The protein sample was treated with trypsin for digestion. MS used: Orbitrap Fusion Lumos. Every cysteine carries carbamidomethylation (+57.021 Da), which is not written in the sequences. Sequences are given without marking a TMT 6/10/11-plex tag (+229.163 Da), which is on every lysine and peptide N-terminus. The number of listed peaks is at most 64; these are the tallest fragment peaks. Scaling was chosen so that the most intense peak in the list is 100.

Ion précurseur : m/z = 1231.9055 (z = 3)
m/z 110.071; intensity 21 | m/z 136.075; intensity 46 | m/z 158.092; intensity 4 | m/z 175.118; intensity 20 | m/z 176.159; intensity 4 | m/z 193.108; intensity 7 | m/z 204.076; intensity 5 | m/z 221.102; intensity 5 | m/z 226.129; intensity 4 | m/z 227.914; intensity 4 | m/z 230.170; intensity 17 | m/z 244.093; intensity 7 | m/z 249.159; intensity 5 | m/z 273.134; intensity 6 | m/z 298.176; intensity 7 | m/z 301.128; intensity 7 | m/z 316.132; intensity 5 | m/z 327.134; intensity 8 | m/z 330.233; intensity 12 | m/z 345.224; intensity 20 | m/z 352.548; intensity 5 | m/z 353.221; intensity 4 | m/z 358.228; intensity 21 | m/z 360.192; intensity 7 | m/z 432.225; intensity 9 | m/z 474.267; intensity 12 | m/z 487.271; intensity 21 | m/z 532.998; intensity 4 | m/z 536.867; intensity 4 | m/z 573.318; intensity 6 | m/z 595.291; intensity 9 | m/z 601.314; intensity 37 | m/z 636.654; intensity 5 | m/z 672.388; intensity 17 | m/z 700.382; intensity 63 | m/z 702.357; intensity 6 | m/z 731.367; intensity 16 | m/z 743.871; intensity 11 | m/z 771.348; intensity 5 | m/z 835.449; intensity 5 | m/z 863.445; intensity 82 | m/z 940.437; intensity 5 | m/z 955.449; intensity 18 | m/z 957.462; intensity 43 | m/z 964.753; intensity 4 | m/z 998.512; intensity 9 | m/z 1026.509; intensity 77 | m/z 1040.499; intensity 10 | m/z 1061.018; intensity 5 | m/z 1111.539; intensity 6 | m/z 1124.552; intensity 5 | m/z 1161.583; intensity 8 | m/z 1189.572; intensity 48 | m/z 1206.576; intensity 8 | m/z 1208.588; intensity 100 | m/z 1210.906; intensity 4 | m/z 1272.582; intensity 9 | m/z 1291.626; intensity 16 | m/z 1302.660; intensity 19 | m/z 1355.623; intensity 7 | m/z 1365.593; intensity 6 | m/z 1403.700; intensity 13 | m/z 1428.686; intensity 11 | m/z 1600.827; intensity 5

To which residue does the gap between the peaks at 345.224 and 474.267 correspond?
The residue mass of glutamate (E) is 129.043, which matches the gap of 129.043.

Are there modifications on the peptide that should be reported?
The answer is yes: oxidation on M17 and oxidation on M20.

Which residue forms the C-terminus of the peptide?
Arginine, written R.

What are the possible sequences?
QENVYYYITTLNENYHM[Oxidation]PAM[Oxidation]PEGAEEGIR (secure, 99%)

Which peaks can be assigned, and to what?
immonium H: 110.071
immonium Y: 136.075
y1-NH3+: 158.092
y1+: 175.118
whole tag: 230.170
EN internal: 244.093
YH-CO internal: 273.134
YH internal: 301.128
M[Oxidation]PA internal: 316.132
YY internal: 327.134
a1+: 330.233
y3+: 345.224
b1+: 358.228
y4+: 474.267
b2+: 487.271
a3+: 573.318
b3+: 601.314
a4+: 672.388
b4+: 700.382
y7+: 731.367
a5+: 835.449
b5+: 863.445
y9-NH3+: 940.437
y9+: 957.462
a6+: 998.512
b6+: 1026.509
y10-CH4SO+: 1040.499
y11-CH4SO+: 1111.539
a7+: 1161.583
b7+: 1189.572
y12-CH4SO+: 1208.588
y12+: 1272.582
b8+: 1302.660
y13-CH4SO+: 1355.623
b9+: 1403.700

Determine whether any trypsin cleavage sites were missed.
It has none.

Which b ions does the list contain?
b1, b2, b3, b4, b5, b6, b7, b8 and b9.

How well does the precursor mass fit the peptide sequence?
m/z calculated: 1231.9061. Resulting error: -0.5 ppm.